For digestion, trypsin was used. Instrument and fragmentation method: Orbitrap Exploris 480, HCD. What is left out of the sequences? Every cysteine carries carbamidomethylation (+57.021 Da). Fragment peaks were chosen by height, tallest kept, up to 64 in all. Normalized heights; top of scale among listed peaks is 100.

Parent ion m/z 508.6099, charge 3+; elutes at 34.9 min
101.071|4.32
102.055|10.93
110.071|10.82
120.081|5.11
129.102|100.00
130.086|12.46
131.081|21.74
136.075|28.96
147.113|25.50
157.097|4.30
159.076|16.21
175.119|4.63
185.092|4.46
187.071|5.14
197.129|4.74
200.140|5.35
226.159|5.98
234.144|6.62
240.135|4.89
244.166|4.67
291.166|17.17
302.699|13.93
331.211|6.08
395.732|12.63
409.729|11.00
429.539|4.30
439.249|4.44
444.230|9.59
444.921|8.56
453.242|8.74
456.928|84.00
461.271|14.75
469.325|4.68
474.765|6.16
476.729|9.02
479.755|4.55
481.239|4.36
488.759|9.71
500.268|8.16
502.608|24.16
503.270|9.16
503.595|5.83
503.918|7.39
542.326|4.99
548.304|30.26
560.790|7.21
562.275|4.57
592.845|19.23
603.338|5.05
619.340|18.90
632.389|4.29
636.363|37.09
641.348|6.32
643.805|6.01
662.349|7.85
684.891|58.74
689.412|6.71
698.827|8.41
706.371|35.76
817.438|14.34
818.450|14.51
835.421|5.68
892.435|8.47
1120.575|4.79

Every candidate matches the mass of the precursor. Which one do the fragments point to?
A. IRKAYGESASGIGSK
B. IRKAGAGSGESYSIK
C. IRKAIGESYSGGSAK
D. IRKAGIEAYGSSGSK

Pick A, IRKAYGESASGIGSK. Count the b and y ions that match: 18 for A, 2 for B, 2 for C and 4 for D.

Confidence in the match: confident
Fragment assignments: y1-H2O = 129.102, y8 = 706.371, y6 = 548.304, Imm-Y = 136.075, y1 = 147.113, prec-H2O+++ = 502.608, y7 = 619.340, y3 = 291.166, y5 = 461.271, b7 = 818.450, y1-NH3 = 130.086, b7++ = 409.729, Imm-E = 102.055, b9++ = 488.759, b8++ = 453.242, y10 = 892.435, b11++ = 560.790, b6 = 689.412, y2 = 234.144, b4-H2O++ = 226.159, y9 = 835.421, b11 = 1120.575, b4 = 469.325, b9-H2O++ = 479.755, b5 = 632.389